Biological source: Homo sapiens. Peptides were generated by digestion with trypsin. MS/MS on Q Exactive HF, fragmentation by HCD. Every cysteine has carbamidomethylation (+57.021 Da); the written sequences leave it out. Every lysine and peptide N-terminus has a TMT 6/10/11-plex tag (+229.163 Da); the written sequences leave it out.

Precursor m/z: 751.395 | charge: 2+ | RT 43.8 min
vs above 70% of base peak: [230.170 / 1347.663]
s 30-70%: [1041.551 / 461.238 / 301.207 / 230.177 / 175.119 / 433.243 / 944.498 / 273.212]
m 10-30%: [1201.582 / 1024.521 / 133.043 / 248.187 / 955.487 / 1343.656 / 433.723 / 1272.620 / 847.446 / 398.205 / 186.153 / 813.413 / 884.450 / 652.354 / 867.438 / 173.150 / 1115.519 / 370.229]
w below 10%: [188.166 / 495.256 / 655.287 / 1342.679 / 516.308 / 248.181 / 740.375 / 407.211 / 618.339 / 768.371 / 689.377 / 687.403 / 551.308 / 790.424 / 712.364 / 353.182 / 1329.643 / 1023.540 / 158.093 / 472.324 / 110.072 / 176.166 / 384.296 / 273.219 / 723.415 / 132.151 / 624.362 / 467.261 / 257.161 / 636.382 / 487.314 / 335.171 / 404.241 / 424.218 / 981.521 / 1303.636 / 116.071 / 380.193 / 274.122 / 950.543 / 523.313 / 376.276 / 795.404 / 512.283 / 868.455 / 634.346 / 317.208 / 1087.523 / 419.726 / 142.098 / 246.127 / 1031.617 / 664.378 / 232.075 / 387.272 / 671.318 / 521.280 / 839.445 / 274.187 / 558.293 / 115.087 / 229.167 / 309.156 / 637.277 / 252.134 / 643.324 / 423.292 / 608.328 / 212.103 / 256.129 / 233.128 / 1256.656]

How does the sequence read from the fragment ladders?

The precursor sits at m/z 751.395 with charge 2+, so the neutral mass is 1500.775 Da.

y ions: C-terminus first, starting mass water plus a proton (19.018):
y1 175.119: +156.101 = R
y2 274.187: +99.068 = V
y3 387.272: +113.085 = L/I
y5 618.339: +231.067 = a gap, perhaps A + C(+57.02)
y6 689.377: +71.038 = A
y7 790.424: +101.047 = T
y8 847.446: +57.022 = G
y9 944.498: +97.052 = P
y10 1041.551: +97.053 = P
y11 1201.582: +160.031 = C(+57.02)
Taking the last y ion from MH+ leaves 300.20 = A with the terminal +229.16

b ladder (N-terminus first), start = proton (1.007):
b1 301.207: +300.200 = A with the terminal +229.16
b2 461.238: +160.031 = C(+57.02)
b3 558.293: +97.055 = P
b5 712.364: +154.071 = a gap, perhaps G + P
b6 813.413: +101.049 = T
b7 884.450: +71.037 = A
b8 955.487: +71.037 = A
b9 1115.519: +160.032 = C(+57.02)
From the last b ion up to MH+ less water: 368.25 = unidentified residues

Spectrum assigned to ACPPGTAACLVR (calc. 1500.774 Da). Note that the steps do not separate L from I.

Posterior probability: 99%
Peak assignments: 230.170 (tag ion) | 1041.551 (y10) | 461.238 (b2) | 301.207 (b1) | 175.119 (y1) | 433.243 (a2) | 944.498 (y9) | 273.212 (a1) | 1201.582 (y11) | 1024.521 (y10-NH3) | 133.043 (imm(C(cam))) | 955.487 (b8) | 847.446 (y8) | 398.205 (int(PGTAA)) | 813.413 (b6) | 884.450 (b7) | 1115.519 (b9) | 495.256 (int(PPGTAA)) | 618.339 (y5) | 689.377 (y6) | 790.424 (y7) | 712.364 (b5) | 353.182 (int(PPGT)) | 1023.540 (y10-H2O) | 158.093 (y1-NH3) | 257.161 (y2-NH3) | 424.218 (int(PPGTA)) | 274.122 (int(CL)) | 795.404 (b6-H2O) | 1087.523 (a9) | 246.127 (int(CL-CO)) | 232.075 (int(AC)) | 387.272 (y3) | 521.280 (y10(2+)) | 274.187 (y2) | 558.293 (b3) | 252.134 (int(PPG)) | 256.129 (int(PGT))